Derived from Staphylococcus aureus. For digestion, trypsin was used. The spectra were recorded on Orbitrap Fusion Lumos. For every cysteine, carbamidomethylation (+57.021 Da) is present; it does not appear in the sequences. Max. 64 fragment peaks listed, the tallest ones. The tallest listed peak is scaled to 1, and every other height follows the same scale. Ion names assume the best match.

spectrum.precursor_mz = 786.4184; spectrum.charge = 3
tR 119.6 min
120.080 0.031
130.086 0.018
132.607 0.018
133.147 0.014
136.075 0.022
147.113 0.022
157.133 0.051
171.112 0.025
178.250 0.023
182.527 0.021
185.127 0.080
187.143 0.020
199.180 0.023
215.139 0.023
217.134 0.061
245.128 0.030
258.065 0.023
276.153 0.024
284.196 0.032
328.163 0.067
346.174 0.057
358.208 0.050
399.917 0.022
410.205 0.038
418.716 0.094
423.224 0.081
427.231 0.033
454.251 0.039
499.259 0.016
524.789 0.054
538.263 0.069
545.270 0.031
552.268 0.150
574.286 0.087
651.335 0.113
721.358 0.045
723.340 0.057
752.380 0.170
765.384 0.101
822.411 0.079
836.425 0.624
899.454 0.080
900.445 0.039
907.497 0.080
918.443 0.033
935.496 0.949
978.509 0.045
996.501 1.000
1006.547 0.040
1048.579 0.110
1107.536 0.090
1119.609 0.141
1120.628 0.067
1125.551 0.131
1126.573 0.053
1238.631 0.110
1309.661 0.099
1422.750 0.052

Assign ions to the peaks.
y(1)	147.113
y(2)	276.153
y(3)	423.224
y(4)	552.268
y(6)	752.380
y(7)	899.454
y(8)	996.501
y(9)	1125.551
y(10)	1238.631
y(11)	1309.661
y(12)	1422.750
b(2)	215.139
b(5)	538.263
b(6)	651.335
b(7)	765.384
b(8)	836.425
b(8)++	418.716
b(9)	935.496
b(10)	1048.579
b(10)++	524.789
b(11)	1119.609
y(1)-NH3	130.086
y(9)-H2O	1107.536
b(8)-NH3++	410.205
a(2)	187.143
a(9)	907.497
int. IA-CO	157.133
int. AV	171.112
int. IA	185.127
int. PF-CO	217.134
int. PF	245.128
int. AVI	284.196
int. PFT-H2O	328.163
int. PFT	346.174
int. PFTVE	574.286
int. PFTVEF	721.358
imm F	120.080

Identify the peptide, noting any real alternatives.
* ITHGEINAVIALEPFTVEFEK (0.99)

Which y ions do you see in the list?
y1, y2, y3, y4, y6, y7, y8, y9, y10, y11 and y12.

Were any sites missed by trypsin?
It has none.

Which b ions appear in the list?
b2, b5, b6, b7, b8, b9, b10 and b11.

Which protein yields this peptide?
Putative long chain fatty acid-CoA ligase VraA (bclA, A0A0D6GTD2), residues 116 to 136 (other genes whose proteins hold it: 11).